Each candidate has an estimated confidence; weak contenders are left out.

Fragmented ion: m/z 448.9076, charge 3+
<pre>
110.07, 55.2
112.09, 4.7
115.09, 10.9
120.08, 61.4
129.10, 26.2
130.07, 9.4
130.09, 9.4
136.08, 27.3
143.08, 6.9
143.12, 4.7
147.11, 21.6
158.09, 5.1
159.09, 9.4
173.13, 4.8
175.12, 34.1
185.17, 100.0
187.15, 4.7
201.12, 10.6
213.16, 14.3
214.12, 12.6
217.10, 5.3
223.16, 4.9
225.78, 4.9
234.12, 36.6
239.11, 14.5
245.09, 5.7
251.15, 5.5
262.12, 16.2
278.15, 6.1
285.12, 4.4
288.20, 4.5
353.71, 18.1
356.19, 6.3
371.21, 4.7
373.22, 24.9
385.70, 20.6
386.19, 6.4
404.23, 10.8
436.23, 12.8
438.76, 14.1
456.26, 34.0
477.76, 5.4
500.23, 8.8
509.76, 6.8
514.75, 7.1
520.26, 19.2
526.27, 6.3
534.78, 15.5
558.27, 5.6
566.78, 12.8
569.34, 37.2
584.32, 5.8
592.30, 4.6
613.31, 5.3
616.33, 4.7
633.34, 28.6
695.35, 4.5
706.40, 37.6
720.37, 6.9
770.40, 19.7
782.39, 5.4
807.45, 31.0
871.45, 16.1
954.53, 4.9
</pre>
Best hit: LVNFTHLM(+15.99)PTR
Confidence in the match: 70%
Not ruled out: LVNFTHIM(+15.99)PTR (prob. 30%)
These differ only by I and L, which have the same mass.
Precursor neutral mass: 1343.701 Da
Peak assignments, assuming the first:
175.12  y1
373.22  y3
520.26  y4
633.34  y5
770.40  y6
385.70  y6 2+
871.45  y7
436.23  y7 2+
509.76  y8 2+
566.78  y9 2+
616.33  y10 2+
213.16  b2
158.09  y1-NH3
356.19  y3-NH3
569.34  y5-CH4SO
706.40  y6-CH4SO
353.71  y6-CH4SO 2+
477.76  y8-CH4SO 2+
534.78  y9-CH4SO 2+
558.27  y9-NH3 2+
584.32  y10-CH4SO 2+
456.26  b4-H2O
695.35  b6-NH3
807.45  b7-H2O
404.23  b7-H2O 2+
526.27  b9-H2O 2+
185.17  a2
214.12  int VN
223.16  int HL-CO
234.12  int NF-CO
239.11  int TH
251.15  int HL
262.12  int NF
110.07  immonium H
112.09  immonium R-NH3
120.08  immonium F

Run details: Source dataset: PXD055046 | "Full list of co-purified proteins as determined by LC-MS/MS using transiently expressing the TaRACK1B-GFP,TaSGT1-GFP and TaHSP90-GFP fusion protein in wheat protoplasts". The sample was obtained from Triticum aestivum. Enzyme used for proteolysis: trypsin. Fragmentation method: HCD.